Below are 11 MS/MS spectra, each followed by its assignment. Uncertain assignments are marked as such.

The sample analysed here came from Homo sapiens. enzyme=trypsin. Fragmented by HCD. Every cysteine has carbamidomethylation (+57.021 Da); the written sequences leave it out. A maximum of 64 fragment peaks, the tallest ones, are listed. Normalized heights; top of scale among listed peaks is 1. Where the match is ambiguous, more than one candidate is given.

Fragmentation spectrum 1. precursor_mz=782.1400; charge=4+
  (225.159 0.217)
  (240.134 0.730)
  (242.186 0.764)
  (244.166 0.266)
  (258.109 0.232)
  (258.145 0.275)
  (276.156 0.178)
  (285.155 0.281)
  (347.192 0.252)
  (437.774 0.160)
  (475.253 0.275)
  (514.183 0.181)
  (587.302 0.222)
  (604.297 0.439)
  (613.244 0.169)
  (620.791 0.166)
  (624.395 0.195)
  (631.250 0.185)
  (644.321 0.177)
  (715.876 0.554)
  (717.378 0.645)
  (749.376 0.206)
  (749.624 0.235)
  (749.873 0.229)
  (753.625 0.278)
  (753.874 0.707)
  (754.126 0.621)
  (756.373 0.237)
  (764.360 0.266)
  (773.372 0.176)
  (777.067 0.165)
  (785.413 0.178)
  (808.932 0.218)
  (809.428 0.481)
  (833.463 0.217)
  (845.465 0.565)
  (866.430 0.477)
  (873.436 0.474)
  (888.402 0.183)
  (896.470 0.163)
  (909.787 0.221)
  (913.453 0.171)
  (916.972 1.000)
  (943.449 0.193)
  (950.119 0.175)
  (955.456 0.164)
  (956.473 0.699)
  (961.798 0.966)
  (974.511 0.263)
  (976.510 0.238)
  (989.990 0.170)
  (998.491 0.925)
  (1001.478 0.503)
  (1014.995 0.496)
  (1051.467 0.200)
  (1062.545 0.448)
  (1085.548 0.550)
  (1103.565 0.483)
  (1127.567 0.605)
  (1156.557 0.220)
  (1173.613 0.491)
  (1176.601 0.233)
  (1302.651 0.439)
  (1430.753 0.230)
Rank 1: LKGTEDEVEKYSESVKEAQEKLEQAEK as its M+1 isotope (prob. 90%)
Modified residues: none
Molecular formula: C133H218N34O52
Annotated peaks: y2 = 276.156, y3 = 347.192, y4 = 475.253, y5 = 604.297, y6 = 717.378, y7 = 845.465, y8 = 974.511, y10 = 1173.613, y10(2+) = 587.302, y11 = 1302.651, y12 = 1430.753, y12(2+) = 715.876, y14(2+) = 808.932, y15(2+) = 873.436, y16(2+) = 916.972, y17(2+) = 998.491, y18(2+) = 1062.545, y20(2+) = 1176.601, y25(3+) = 961.798, y26(4+) = 753.625, b2 = 242.186, b6 = 644.321, b7 = 773.372, b9 = 1001.478, y2-H2O = 258.145, y9-NH3 = 1085.548, y17-NH3(2+) = 989.990, b2-NH3 = 225.159, int. QE = 258.109, y26(4+) 13C = 753.874, y26(4+) 13C2 = 754.126, y14(2+) 13C = 809.428

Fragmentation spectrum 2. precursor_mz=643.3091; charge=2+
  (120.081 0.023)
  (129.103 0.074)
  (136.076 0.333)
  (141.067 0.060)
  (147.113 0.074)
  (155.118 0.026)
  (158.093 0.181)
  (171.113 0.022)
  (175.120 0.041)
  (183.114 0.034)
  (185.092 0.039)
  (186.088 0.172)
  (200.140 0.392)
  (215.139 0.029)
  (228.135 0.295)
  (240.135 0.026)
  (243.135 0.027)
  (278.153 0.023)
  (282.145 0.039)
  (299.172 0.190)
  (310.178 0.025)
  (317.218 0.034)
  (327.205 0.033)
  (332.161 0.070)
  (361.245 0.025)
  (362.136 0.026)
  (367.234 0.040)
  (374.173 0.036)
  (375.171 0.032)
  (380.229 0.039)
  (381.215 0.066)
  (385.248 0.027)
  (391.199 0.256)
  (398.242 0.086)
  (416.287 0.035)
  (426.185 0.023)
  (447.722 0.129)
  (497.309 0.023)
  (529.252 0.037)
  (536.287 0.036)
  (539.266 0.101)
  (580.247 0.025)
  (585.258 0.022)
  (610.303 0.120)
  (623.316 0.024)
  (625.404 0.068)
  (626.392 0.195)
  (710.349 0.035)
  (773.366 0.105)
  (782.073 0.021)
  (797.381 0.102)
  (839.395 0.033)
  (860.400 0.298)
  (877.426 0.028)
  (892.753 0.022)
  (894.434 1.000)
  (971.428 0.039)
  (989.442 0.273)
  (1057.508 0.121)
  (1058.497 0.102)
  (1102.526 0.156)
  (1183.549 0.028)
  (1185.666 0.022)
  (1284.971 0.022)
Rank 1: NLYPSSSPYTR as its M+1 isotope (prob. 60%); else N[Deamidated]LYPSSSPYTR (prob. 30%)
Deamidation and a 13C precursor both add about 1 Da.
Annotated peaks, assuming the first: y1 = 175.120, y4 = 536.287, y5 = 623.316, y6 = 710.349, y7 = 797.381, y8 = 894.434, y8(2+) = 447.722, y9 = 1057.508, y9(2+) = 529.252, b2 = 228.135, b3 = 391.199, y1-NH3 = 158.093, b3-NH3 = 374.173, a2 = 200.140, int. PS = 185.092, Imm-Y = 136.076

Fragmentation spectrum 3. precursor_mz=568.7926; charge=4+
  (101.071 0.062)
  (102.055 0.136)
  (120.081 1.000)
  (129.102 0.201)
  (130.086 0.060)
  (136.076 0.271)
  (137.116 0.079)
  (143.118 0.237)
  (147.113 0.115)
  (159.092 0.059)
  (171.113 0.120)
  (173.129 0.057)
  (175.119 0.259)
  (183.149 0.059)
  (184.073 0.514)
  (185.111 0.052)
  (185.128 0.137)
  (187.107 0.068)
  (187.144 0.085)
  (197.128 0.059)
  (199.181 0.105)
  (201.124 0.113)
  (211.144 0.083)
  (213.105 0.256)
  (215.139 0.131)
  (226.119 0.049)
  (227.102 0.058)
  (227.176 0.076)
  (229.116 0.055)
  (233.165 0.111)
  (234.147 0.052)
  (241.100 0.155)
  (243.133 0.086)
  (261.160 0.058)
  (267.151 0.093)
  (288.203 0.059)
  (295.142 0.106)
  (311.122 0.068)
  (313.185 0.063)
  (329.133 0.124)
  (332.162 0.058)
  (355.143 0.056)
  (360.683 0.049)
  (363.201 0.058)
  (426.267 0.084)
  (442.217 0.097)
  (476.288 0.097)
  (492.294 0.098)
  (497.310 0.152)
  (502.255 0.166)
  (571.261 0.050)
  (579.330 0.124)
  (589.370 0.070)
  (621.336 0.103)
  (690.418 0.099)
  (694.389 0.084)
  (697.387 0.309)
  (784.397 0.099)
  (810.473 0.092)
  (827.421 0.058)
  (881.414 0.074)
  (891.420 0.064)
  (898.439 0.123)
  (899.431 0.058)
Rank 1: AVANETGAFFFLINGPEIM[Oxidation]SK (prob. 90%)
Modified residues: oxidation on M19
Molecular formula: C104H158N24O31S
Error: +7.4 ppm
Annotated peaks: y1 = 147.113, y2 = 234.147, y6(2+) = 360.683, y8 = 891.420, b2 = 171.113, y1-H2O = 129.102, y1-NH3 = 130.086, y8-CH4SO = 827.421, a2 = 143.118, Imm-E = 102.055, Imm-F = 120.081

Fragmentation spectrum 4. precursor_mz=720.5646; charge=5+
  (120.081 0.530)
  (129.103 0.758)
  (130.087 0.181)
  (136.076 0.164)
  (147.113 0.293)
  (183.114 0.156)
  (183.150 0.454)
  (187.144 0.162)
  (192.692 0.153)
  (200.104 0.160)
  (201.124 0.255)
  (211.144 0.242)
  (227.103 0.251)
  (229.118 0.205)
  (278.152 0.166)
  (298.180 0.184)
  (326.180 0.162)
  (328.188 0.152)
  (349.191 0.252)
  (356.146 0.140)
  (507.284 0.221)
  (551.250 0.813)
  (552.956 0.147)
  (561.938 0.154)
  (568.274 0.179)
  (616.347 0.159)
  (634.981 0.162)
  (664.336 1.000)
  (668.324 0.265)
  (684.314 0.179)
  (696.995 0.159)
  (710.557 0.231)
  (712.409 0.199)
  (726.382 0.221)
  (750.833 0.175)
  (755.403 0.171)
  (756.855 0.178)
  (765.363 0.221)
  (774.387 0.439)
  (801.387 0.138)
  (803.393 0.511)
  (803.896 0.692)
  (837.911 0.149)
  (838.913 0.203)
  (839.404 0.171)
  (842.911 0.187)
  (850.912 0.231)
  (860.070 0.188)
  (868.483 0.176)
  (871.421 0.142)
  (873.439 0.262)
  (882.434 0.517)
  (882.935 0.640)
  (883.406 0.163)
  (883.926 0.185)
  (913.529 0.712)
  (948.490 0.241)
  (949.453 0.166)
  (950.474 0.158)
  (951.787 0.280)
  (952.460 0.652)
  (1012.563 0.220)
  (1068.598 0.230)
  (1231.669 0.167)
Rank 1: [Carbamyl]-QSKPVTTPEEIAQVATISANGDKEIGNIISDAMK (prob. 60%); else none of these (prob. 40%)
Annotated peaks: y1 = 147.113, y2 = 278.152, y3 = 349.191, y5 = 551.250, y6 = 664.336, y9 = 948.490, y1-H2O = 129.103, y1-NH3 = 130.087

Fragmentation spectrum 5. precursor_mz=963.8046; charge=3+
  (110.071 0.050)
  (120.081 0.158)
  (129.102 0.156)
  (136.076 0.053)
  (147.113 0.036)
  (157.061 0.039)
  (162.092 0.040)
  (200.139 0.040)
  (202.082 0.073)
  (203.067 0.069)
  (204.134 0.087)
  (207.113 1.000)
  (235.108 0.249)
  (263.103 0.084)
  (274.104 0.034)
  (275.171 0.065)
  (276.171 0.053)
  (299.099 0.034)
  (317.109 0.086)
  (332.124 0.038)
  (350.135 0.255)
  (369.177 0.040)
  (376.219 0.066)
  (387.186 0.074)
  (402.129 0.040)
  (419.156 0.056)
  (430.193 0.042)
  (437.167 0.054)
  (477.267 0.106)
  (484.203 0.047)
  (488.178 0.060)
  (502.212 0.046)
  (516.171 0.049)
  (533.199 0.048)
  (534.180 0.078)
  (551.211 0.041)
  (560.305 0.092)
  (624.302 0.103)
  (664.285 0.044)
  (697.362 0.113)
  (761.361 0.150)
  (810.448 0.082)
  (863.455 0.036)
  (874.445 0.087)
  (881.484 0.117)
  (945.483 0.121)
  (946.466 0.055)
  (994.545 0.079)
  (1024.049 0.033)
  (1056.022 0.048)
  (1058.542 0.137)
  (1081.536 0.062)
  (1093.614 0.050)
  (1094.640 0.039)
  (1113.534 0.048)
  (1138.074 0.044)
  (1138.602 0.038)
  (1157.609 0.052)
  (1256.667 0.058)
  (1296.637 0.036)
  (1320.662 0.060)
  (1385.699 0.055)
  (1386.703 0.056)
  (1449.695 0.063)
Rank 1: SFDSNLDGTLDFKEYVIALHM[Oxidation]TTAGK (prob. 99%)
Modified residues: oxidation on M21
Molecular formula: C128H197N31O43S
Error: +0.6 ppm
Annotated peaks: y1 = 147.113, y2 = 204.134, y3 = 275.171, y4 = 376.219, y5 = 477.267, y6 = 624.302, y7 = 761.361, y8 = 874.445, y9 = 945.483, b2 = 235.108, b3 = 350.135, b4 = 437.167, b5 = 551.211, y1-H2O = 129.102, y6-CH4SO = 560.305, y7-CH4SO = 697.362, y8-CH4SO = 810.448, y9-CH4SO = 881.484, b3-H2O = 332.124, b4-H2O = 419.156, b5-H2O = 533.199, b5-NH3 = 534.180, b19-H2O(2+) = 1056.022, a2 = 207.113, int. SN = 202.082, int. DS = 203.067, int. FD = 263.103, int. DGT = 274.104, int. FK = 276.171, int. DSN-H2O = 299.099, int. DSN = 317.109, int. LDGT = 387.186, int. DSNL = 430.193, Imm-H = 110.071, Imm-F = 120.081, Imm-Y = 136.076

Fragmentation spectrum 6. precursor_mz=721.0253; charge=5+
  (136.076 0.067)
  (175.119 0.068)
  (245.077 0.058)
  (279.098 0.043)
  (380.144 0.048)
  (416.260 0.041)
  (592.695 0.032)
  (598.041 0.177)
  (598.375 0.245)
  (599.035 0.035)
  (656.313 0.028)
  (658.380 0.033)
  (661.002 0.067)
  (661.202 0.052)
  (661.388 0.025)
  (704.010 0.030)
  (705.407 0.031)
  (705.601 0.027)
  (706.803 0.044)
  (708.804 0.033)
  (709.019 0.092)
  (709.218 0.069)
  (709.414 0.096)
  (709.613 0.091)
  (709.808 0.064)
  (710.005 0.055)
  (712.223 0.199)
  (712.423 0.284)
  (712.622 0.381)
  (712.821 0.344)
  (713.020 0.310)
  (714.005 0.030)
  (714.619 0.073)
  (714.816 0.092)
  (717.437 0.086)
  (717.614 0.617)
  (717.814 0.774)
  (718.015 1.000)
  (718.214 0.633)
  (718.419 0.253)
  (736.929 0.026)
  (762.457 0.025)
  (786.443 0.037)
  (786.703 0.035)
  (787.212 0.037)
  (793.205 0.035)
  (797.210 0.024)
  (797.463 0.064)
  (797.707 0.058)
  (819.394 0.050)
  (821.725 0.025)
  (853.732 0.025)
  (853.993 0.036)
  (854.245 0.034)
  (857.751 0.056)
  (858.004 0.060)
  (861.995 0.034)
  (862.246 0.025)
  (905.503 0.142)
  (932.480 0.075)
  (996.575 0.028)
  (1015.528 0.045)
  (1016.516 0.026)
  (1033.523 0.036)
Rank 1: TAERQKSQLQRLLQELRRRLTPLQLEIQR (prob. 60%); else none of these (prob. 40%)
Annotated peaks: y1 = 175.119, y3 = 416.260, y5 = 658.380, y6 = 786.443, y8 = 996.575, y14(3+) = 598.041, b15(2+) = 905.503, precursor-NH3(5+) = 717.614, y14(3+) 13C = 598.375, precursor-NH3(5+) 13C = 717.814, precursor-NH3(5+) 13C2 = 718.015, precursor-NH3(5+) 13C3 = 718.214

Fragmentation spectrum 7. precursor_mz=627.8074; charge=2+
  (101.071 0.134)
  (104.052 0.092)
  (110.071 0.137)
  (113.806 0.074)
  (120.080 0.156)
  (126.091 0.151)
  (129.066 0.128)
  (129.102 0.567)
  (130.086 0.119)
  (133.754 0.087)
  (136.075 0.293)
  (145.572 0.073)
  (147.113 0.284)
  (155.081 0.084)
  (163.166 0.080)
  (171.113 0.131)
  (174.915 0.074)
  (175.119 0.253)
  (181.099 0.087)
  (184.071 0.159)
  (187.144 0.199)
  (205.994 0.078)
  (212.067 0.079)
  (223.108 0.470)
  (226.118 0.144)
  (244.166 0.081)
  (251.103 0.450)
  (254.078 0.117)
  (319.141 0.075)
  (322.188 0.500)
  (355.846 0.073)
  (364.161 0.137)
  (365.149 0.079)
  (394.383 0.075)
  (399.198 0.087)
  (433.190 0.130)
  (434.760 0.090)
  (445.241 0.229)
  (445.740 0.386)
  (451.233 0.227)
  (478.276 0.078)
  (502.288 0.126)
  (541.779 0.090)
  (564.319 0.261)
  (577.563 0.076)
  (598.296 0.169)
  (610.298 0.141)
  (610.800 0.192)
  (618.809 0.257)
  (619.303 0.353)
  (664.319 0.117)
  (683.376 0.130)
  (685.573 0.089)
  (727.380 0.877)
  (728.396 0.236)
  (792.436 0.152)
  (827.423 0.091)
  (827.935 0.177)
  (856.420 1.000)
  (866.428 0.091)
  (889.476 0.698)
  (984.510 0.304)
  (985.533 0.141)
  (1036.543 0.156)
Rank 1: [Acetyl]-NNKEYLEFR (prob. 99%)
Modified residues: acetylation on the N-terminus
Molecular formula: C56H83N15O18
Error: -3.0 ppm
Annotated peaks: y1 = 175.119, y2 = 322.188, y3 = 451.233, y4 = 564.319, y5 = 727.380, y6 = 856.420, y7 = 984.510, b3 = 399.198, b2-NH3 = 254.078, a1 = 129.066, precursor-H2O(2+) = 618.809, precursor-NH3(2+) = 619.303, Imm-F = 120.080, Imm-Y = 136.075

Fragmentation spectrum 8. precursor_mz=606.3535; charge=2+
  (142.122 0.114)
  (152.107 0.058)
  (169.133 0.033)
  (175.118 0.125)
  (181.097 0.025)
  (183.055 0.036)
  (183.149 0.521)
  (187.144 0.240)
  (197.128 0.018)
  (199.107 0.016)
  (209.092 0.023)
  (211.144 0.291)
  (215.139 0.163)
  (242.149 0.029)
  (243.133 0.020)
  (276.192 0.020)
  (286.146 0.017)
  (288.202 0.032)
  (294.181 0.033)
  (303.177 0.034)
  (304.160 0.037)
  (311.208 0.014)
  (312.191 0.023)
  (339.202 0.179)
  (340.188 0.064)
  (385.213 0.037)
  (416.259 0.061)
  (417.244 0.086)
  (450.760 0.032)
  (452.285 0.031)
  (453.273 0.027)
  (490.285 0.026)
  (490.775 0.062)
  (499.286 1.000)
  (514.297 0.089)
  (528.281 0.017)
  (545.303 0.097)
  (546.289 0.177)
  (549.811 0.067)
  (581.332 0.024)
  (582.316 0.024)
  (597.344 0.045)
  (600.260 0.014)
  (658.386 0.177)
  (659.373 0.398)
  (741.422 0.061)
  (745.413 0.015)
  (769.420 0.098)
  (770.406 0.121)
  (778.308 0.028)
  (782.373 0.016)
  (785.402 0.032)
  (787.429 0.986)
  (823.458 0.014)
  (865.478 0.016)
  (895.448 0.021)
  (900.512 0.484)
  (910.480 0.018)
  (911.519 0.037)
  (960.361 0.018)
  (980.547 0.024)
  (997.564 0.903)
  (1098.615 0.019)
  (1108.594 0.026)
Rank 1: LTPLQLEIQ[Deamidated]R (prob. 85%); else LTPLQ[Deamidated]LEIQR (prob. 15%)
The doubt is over which residue is modified.
Modified residues: deamidation on Q9
Molecular formula: C54H94N14O17
Error: +0.3 ppm
Annotated peaks, assuming the first: y1 = 175.118, y2 = 304.160, y3 = 417.244, y4 = 546.289, y5 = 659.373, y6 = 787.429, y7 = 900.512, y7(2+) = 450.760, y8 = 997.564, y8(2+) = 499.286, y9 = 1098.615, y9(2+) = 549.811, b2 = 215.139, b3 = 312.191, y4-H2O = 528.281, y6-H2O = 769.420, y6-NH3 = 770.406, y6-H2O(2+) = 385.213, y8-NH3 = 980.547, y8-H2O(2+) = 490.285, y8-NH3(2+) = 490.775, b2-H2O = 197.128, b3-H2O = 294.181, a2 = 187.144, precursor-H2O(2+) = 597.344, int. TP-H2O = 181.097, int. PL-CO = 183.149, int. TP = 199.107, int. PL = 211.144, int. LQ = 242.149, int. LE = 243.133, int. PLQ = 339.202, int. PLQL = 452.285, int. PLQLE = 581.332

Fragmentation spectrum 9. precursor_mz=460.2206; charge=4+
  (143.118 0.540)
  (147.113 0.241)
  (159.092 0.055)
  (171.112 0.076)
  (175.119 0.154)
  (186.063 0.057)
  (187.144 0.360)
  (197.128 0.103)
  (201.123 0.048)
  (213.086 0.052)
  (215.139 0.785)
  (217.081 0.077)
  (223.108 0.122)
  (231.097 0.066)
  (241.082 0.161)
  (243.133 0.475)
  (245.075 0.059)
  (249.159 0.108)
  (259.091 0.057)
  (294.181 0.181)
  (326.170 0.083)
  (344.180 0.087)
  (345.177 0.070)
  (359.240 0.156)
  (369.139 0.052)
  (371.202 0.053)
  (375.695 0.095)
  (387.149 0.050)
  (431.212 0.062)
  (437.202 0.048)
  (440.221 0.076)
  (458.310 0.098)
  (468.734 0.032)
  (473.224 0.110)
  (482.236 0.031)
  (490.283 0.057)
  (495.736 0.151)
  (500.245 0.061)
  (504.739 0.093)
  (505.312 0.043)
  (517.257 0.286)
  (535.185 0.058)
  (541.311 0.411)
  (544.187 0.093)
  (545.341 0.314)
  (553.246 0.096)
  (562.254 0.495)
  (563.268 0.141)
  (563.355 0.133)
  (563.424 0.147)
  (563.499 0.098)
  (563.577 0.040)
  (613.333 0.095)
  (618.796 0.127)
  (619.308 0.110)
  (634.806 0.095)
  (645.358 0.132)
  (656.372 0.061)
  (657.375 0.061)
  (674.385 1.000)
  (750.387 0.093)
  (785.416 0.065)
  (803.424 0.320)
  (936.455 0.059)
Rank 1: TIEEQLDEEHLESHK as its M+1 isotope (prob. 90%)
Modified residues: none
Molecular formula: C77H121N21O31
Annotated peaks: y1 = 147.113, y3 = 371.202, y4 = 500.245, y5 = 613.333, y6 = 750.387, y6(2+) = 375.695, y7(2+) = 440.221, y8(2+) = 504.739, y9(2+) = 562.254, y10(2+) = 618.796, b2 = 215.139, b3 = 344.180, b4 = 473.224, y4-H2O = 482.236, y7-H2O(2+) = 431.212, y8-H2O(2+) = 495.736, y9-H2O(2+) = 553.246, b2-H2O = 197.128, b3-H2O = 326.170, a2 = 187.144, int. EEQ-H2O = 369.139, int. EEQ = 387.149

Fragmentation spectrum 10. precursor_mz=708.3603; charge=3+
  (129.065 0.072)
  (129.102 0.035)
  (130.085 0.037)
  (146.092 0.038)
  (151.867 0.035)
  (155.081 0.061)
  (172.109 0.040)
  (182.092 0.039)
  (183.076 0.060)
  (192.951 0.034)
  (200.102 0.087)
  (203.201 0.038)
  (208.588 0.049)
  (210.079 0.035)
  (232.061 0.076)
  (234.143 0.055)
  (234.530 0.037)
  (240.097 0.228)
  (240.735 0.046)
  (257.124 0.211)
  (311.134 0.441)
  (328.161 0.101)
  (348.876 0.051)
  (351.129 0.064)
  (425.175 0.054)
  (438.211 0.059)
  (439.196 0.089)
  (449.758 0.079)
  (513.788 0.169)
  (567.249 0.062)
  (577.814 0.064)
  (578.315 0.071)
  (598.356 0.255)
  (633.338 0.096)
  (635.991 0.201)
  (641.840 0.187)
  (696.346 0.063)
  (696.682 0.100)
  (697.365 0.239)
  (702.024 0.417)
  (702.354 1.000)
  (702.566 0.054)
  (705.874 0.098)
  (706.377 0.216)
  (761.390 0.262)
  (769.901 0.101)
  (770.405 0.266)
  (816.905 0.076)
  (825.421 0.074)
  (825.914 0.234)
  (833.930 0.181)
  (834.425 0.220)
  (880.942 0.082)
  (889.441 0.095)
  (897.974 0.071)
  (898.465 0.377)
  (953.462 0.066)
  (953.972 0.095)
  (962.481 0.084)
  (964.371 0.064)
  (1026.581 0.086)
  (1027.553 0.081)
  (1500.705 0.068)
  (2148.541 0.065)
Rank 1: QAQQQ[Deamidated]QQQQQGSRPPGLSK (prob. 45%); else QAQQQQQQQQGSRPPGLSK as its M+1 isotope (prob. 20%); else QAQQQQ[Deamidated]QQQQGSRPPGLSK (prob. 15%); else QAQQ[Deamidated]QQQQQQGSRPPGLSK (prob. 5%)
Annotated peaks, assuming the first: y2 = 234.143, y6 = 598.356, y9(2+) = 449.758, y10 = 1026.581, y10(2+) = 513.788, y11(2+) = 577.814, y12(2+) = 641.840, y13(2+) = 705.874, y14(2+) = 769.901, y15(2+) = 834.425, y16(2+) = 898.465, y17(2+) = 962.481, b2 = 200.102, b3 = 328.161, y1-H2O = 129.102, y1-NH3 = 130.085, y12-NH3(2+) = 633.338, y13-NH3(2+) = 697.365, y14-NH3(2+) = 761.390, y15-H2O(2+) = 825.421, y15-NH3(2+) = 825.914, y16-H2O(2+) = 889.441, y17-H2O(2+) = 953.462, y17-NH3(2+) = 953.972, b2-H2O = 182.092, b2-NH3 = 183.076, b3-NH3 = 311.134, b4-H2O = 438.211, b4-NH3 = 439.196, b5-H2O = 567.249, a2 = 172.109, precursor-H2O(3+) = 702.354, int. PG = 155.081, int. QQ = 257.124, y11(2+) 13C = 578.315

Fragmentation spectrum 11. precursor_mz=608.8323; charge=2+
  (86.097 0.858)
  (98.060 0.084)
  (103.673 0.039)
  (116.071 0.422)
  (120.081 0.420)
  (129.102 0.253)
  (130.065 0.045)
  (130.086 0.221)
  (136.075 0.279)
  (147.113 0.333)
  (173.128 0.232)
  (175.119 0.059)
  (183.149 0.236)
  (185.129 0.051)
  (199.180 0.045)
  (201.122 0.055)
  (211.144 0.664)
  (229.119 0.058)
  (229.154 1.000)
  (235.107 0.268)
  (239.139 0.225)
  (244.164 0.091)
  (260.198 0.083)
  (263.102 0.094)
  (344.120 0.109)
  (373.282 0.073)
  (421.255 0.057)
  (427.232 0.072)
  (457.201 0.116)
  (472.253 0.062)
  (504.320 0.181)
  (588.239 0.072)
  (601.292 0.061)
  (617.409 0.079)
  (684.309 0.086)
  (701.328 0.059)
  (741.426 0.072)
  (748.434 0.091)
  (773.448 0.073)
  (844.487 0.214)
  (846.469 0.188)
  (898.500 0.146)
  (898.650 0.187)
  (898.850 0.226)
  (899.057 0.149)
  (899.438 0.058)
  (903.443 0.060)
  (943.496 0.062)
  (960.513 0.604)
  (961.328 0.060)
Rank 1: [Acetyl]-TLNNDIMLIK (prob. 99%)
Modified residues: acetylation on the N-terminus
Molecular formula: C53H93N13O17S
Error: -2.7 ppm
Annotated peaks: y1 = 147.113, y2 = 260.198, y3 = 373.282, y4 = 504.320, y5 = 617.409, y7 = 846.469, y8 = 960.513, y1-H2O = 129.102, y1-NH3 = 130.086, y8-NH3 = 943.496, y8-NH3(2+) = 472.253, b2-H2O = 239.139, a1 = 116.071, a2 = 229.154, int. DI-CO = 201.122, int. DI = 229.119, int. NND = 344.120, int. LNND = 457.201, Imm-L/I = 86.097